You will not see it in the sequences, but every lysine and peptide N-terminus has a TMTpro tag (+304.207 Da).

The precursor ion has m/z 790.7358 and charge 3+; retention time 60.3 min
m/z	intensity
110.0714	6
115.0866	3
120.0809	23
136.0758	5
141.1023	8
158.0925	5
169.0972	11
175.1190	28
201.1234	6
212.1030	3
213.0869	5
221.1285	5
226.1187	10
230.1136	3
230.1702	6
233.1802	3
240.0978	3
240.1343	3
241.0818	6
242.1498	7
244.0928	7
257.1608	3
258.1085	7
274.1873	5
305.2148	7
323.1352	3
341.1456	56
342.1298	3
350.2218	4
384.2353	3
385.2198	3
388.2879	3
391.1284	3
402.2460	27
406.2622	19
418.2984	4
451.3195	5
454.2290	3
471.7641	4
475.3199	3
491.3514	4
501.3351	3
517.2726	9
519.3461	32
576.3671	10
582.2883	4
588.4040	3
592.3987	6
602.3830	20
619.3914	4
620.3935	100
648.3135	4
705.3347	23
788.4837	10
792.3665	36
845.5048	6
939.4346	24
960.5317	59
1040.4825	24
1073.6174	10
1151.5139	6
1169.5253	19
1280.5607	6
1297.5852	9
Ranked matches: {"TLTPAGDLQETFSGMDQVR": "high, 99%"}
Mods: only the fixed ones
Molecular formula: C95[13C]7H165N25[15N]2O35S
Theoretical neutral mass: 2369.1858 Da
Precursor error: -0.1 ppm
Share of listed intensity explained: 87%
Cleavages seen: 17 of 18
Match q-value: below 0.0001
Neutral mass: 2369.186 Da
Stretches of unproven order: P4-A5
Ions assigned: 175.1190 = y1; 274.1873 = y2; 402.2460 = y3; 517.2726 = y4; 648.3135 = y5; 705.3347 = y6; 792.3665 = y7; 939.4346 = y8; 1040.4825 = y9; 1169.5253 = y10; 1297.5852 = y11; 406.2622 = b1; 519.3461 = b2; 620.3935 = b3; 788.4837 = b5; 845.5048 = b6; 960.5317 = b7; 1073.6174 = b8; 158.0925 = y1-NH3; 257.1608 = y2-NH3; 384.2353 = y3-H2O; 385.2198 = y3-NH3; 1151.5139 = y10-H2O; 1280.5607 = y11-NH3; 501.3351 = b2-H2O; 602.3830 = b3-H2O; 491.3514 = a2; 592.3987 = a3; 141.1023 = int(PA-CO); 169.0972 = int(PA); 226.1187 = int(PAG); 230.1136 = int(QE-CO); 240.0978 = int(QE-H2O); 242.1498 = int(LQ); 244.0928 = int(DQ); 258.1085 = int(QE); 341.1456 = int(PAGD); 391.1284 = int(SGMD); 454.2290 = int(PAGDL); 582.2883 = int(PAGDLQ); 120.0809 = F immonium; 305.2148 = tag ion

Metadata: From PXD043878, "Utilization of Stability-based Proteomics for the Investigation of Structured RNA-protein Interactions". Source organism: Homo sapiens. Recorded for this sample: strain: LNCaP; material: nuclear lysate. enzyme=trypsin. Acquisition: HCD on Orbitrap Exploris 480.